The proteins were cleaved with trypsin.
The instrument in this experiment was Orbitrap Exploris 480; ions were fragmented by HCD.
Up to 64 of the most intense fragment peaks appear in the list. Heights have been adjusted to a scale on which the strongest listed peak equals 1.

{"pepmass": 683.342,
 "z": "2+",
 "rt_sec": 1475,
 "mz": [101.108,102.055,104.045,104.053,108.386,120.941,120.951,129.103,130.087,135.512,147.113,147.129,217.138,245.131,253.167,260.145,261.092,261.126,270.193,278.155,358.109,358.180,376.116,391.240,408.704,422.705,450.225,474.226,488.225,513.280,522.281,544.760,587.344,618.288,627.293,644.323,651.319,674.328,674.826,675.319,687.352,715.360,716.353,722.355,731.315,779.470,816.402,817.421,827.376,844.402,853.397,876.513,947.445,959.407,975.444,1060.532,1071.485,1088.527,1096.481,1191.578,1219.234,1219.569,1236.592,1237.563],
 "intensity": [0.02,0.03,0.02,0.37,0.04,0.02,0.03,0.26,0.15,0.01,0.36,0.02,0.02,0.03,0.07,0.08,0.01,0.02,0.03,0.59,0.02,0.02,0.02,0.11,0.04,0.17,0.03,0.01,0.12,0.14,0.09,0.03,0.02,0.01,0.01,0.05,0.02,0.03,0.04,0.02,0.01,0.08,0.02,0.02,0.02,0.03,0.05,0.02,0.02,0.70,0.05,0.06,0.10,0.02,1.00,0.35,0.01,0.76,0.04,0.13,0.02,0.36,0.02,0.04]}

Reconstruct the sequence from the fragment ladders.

The precursor ion at m/z 683.342 carries charge 2+, so its neutral mass is 1364.669 Da.

y series | from C-terminus | start H2O + H+ (19.018):
y1 147.113: +128.095 = K
y2 278.155: +131.042 = M
y3 391.240: +113.085 = L/I
y4 522.281: +131.041 = M
y5 651.319: +129.038 = E
y6 722.355: +71.036 = A
y7 853.397: +131.042 = M
y9 1096.481: +243.084 = a mass that would fit D + Q, or E + N, or G + W
Gap between the last y ion and the whole peptide (MH+): 269.20 = a mass that would fit L/I + R

In the b series, reading runs from the N-terminus and begins at a proton (1.007):
b2 270.193: +269.186 = a mass that would fit L/I + R
b4 513.280: +243.087 = a mass that would fit D + Q, or E + N, or G + W
b5 644.323: +131.043 = M
b6 715.360: +71.037 = A
b7 844.402: +129.042 = E
b8 975.444: +131.042 = M
b9 1088.527: +113.083 = L/I
b10 1219.569: +131.042 = M
Between the last b ion and the whole peptide (MH+ - H2O): 128.10 = K

These singly charged ions give only part of the sequence: <269.186><243.087>MAEMLMK. L = Leu or Ile.

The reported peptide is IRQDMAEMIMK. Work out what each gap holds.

IR weighs 269.185, for the gap of 269.186.
QD weighs 243.086, for the gap of 243.087.
Total: 1364.661 Da calculated, 1364.669 Da from the precursor.

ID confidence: high
Interpreted peaks: 147.113 y1+ +K, 278.155 y2+ +M, 391.240 y3+ +I, 522.281 y4+ +M, 651.319 y5+ +E, 722.355 y6+ +A, 853.397 y7+ +M, 1096.481 y9+ +QD, 270.193 b2+ +IR, 513.280 b4+ +QD, 644.323 b5+ +M, 715.360 b6+ +A, 358.180 b6++, 844.402 b7+ +E, 422.705 b7++, 975.444 b8+ +M, 488.225 b8++, 1088.527 b9+ +I, 1219.569 b10+ +M, 129.103 y1-H2O+, 130.087 y1-NH3+, 260.145 y2-H2O+, 261.126 y2-NH3+, 618.288 y10-NH3++, 253.167 b2-NH3+, 627.293 b5-NH3+, 827.376 b7-NH3+, 816.402 a7+, 947.445 a8+, 1060.532 a9+, 1191.578 a10+, 674.328 precursor-H2O++, 674.826 precursor-NH3++, 217.138 int(MI-CO), 245.131 int(MI), 261.092 int(EM), 101.108 imm(K), 102.055 imm(E), 104.053 imm(M)